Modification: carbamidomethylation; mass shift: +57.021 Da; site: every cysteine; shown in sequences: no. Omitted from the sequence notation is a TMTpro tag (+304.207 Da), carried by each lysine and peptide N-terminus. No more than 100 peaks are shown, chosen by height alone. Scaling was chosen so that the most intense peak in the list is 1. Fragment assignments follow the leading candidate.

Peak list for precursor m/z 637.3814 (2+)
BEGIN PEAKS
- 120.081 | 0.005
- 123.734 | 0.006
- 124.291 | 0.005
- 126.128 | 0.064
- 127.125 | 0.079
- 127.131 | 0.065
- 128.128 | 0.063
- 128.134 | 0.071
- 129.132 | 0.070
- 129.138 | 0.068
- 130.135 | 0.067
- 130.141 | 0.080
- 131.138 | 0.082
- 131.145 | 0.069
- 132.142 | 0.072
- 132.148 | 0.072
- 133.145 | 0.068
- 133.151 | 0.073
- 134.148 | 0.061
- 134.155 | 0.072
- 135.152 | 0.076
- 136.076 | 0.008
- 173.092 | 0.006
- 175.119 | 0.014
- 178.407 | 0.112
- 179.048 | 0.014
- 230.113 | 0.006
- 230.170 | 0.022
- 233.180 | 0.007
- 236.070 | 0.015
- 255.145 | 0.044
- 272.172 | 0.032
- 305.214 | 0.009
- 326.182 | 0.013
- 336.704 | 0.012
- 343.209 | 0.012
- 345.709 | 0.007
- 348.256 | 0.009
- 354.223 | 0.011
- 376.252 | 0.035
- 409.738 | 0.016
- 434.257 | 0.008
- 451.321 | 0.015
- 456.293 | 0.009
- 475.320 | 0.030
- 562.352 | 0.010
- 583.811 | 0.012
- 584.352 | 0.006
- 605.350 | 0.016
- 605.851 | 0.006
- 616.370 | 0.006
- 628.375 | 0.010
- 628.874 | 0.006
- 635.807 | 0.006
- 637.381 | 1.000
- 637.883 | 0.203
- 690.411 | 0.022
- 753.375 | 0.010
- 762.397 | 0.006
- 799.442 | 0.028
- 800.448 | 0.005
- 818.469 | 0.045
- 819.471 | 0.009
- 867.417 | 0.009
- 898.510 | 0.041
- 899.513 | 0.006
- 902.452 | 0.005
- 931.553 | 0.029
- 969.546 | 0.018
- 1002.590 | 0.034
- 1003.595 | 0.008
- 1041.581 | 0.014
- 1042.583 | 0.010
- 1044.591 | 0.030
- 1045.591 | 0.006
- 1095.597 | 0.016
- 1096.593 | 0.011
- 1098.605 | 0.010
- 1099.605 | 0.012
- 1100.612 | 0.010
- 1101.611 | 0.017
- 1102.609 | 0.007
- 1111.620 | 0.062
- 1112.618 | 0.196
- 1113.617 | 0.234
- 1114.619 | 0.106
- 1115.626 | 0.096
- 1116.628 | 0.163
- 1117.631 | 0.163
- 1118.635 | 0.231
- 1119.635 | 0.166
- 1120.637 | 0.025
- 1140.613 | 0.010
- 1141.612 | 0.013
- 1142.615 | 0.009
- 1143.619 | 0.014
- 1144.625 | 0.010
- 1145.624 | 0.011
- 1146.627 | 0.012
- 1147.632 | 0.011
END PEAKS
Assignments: 175.119 is y1, 272.172 is y2, 343.209 is y3, 456.293 is y4, 584.352 is y5, 799.442 is y7, 898.510 is y8, 376.252 is b1, 475.320 is b2, 562.352 is b3, 690.411 is b4, 818.469 is b5, 931.553 is b6, 1002.590 is b7, 255.145 is y2-NH3, 326.182 is y3-NH3, 348.256 is a1, 628.375 is prec-H2O^2, 637.381 is prec^2, 305.214 is cleaved tag, 126.128 is tag reporter, 127.125 is tag reporter, 127.131 is tag reporter, 128.128 is tag reporter, 128.134 is tag reporter, 129.132 is tag reporter, 129.138 is tag reporter, 130.135 is tag reporter, 130.141 is tag reporter, 131.138 is tag reporter, 131.145 is tag reporter, 132.142 is tag reporter, 132.148 is tag reporter, 133.145 is tag reporter, 133.151 is tag reporter, 134.148 is tag reporter, 134.155 is tag reporter, 135.152 is tag reporter, 628.874 is prec-H2O^2 isotope, 637.883 is prec^2 isotope, 800.448 is y7 isotope, 819.471 is b5 isotope, 899.513 is y8 isotope, 1003.595 is b7 isotope
Assignment: AVSQQLAPR (0.99)
Elemental formula: C49[13C]7H97N15[15N]2O16 | Calculated monoisotopic mass: 1272.7475 Da | Error: +0.6 ppm | Share of listed intensity explained: 59% | Backbone bonds with an ion: 8 of 8 | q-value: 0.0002 | Precursor neutral mass: 1272.748 Da | Peptide ends: one end was not made by the enzyme | Stretches of unproven order: none

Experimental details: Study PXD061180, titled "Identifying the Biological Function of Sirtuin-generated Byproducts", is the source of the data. Sample: Homo sapiens. The sample: strain: HCT116; material: cell lysate; extract: soluble fraction after 48-58 °C heat gradient; multiplexed treatments: water control, O-acetyl-ADP-ribose, ADP-ribose, nicotinamide, NAD, AMP (1 mM each). Protease for the digest: trypsin. The mass spectrometer used was Orbitrap Fusion Lumos, with HCD as the fragmentation method.